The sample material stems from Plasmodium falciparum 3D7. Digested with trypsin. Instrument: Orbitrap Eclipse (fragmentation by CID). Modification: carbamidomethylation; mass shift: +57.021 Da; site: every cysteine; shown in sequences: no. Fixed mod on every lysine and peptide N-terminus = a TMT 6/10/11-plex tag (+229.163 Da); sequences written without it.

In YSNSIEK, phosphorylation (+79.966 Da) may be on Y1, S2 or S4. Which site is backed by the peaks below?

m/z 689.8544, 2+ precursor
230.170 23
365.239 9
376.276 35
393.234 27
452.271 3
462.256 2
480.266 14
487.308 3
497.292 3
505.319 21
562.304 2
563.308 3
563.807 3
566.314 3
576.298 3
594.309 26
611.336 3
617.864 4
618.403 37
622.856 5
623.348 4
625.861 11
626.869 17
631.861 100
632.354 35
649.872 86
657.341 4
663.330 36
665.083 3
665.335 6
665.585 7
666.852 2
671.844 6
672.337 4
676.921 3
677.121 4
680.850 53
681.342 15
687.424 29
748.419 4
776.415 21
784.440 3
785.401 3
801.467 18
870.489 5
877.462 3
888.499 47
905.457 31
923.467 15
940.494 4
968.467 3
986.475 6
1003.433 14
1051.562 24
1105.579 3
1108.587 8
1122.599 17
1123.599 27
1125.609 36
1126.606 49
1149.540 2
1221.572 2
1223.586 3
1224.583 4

ion(s): b(2) at 480.266, b(3) at 594.309 and y(4) at 785.401 | fits: S4 | does not fit: S2. Modification at S4 explains b(1) at 393.234, b(2) at 480.266 and b(3) at 594.309; modification at Y1 does not. The site is S4: YSNS[Phospho]IEK.

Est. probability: 99%
Ions assigned: 230.170 (whole tag), 365.239 (a(1)), 376.276 (y(1)), 393.234 (b(1)), 452.271 (a(2)), 462.256 (b(2)-H2O), 480.266 (b(2)), 487.308 (y(2)-H2O), 505.319 (y(2)), 566.314 (a(3)), 576.298 (b(3)-H2O), 594.309 (b(3)), 618.403 (y(3)), 663.330 (b(4)-H3PO4), 680.850 (parent-H2O++), 681.342 (parent-NH3++), 687.424 (y(4)-H3PO4), 776.415 (b(5)-H3PO4), 785.401 (y(4)), 801.467 (y(5)-H3PO4), 888.499 (y(6)-H3PO4), 905.457 (b(6)-H3PO4), 968.467 (y(6)-H2O), 986.475 (y(6)), 1003.433 (b(6))